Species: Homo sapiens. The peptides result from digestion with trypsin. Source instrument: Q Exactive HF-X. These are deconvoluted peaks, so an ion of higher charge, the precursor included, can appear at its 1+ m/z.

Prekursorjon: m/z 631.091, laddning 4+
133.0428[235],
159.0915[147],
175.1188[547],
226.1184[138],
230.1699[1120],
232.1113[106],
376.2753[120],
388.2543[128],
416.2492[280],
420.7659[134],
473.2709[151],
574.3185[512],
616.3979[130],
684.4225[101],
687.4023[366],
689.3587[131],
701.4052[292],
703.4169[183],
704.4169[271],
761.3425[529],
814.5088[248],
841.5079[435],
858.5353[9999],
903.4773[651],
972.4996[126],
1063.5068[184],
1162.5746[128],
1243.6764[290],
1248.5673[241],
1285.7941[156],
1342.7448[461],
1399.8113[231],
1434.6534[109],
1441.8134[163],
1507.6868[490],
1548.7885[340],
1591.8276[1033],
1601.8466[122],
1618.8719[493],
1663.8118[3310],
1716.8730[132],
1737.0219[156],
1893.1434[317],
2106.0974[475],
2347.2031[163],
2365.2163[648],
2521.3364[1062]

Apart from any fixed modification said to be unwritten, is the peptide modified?
Modified: yes (a TMT 6/10/11-plex tag on the N-terminus, carbamidomethylation on C7 and a TMT 6/10/11-plex tag on K16).

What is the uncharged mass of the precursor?
2520.335 Da, i.e. (m/z − 1.00728) × 4.

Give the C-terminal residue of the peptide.
Arginine, written R.

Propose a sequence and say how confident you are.
  (tmt)-WGTLTDC(cam)VVMRDPQTK(tmt)R (0.99)

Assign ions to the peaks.
y5 858.5353 | b12 1663.8118 | cleaved tag 230.1699 | p 2521.3364 | b6 903.4773 | y1 175.1188 | b3 574.3185 | y11 1618.8719 | y16 2106.0974 | y9-NH3 1342.7448 | y5-NH3 841.5079 | b4 687.4023 | b11 1548.7885 | y8-NH3 1243.6764 | b1 416.2492 | Imm-C(cam) 133.0428 | b7 1063.5068 | y10-NH3 1441.8134 | b2 473.2709 | Imm-W 159.0915 | int. PQ 226.1184 | y5-H2O²⁺ 420.7659 | y12-NH3 1716.8730 | y3-NH3 616.3979 | a1 388.2543 | b8 1162.5746 | y11-NH3 1601.8466 | int. PQTK(tmt) 684.4225

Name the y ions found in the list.
y1, y5, y11 and y16.